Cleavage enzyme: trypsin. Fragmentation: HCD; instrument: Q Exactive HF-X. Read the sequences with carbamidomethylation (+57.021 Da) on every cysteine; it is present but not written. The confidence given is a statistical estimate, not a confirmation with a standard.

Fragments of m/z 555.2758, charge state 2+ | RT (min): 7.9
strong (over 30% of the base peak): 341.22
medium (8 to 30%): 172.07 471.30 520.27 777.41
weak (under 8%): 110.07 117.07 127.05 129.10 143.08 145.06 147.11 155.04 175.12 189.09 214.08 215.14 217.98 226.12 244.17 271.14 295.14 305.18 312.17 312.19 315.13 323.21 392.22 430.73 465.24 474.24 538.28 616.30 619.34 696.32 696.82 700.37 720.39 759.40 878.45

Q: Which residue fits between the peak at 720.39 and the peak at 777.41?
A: Observed 57.02, residue mass 57.02, matched to glycine (G).

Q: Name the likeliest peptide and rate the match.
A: GSSTGTVGASGTK, probability 99%

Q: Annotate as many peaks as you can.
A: {"117.07": "a2+", "127.05": "b2-H2O+", "129.10": "y1-H2O+", "145.06": "b2+", "147.11": "y1+", "214.08": "b3-H2O+", "305.18": "y3+", "315.13": "b4-H2O+", "392.22": "y4+", "430.73": "y10-H2O++", "474.24": "y11-H2O++", "520.27": "y6+", "619.34": "y7+", "720.39": "y8+", "759.40": "y9-H2O+", "777.41": "y9+", "878.45": "y10+"}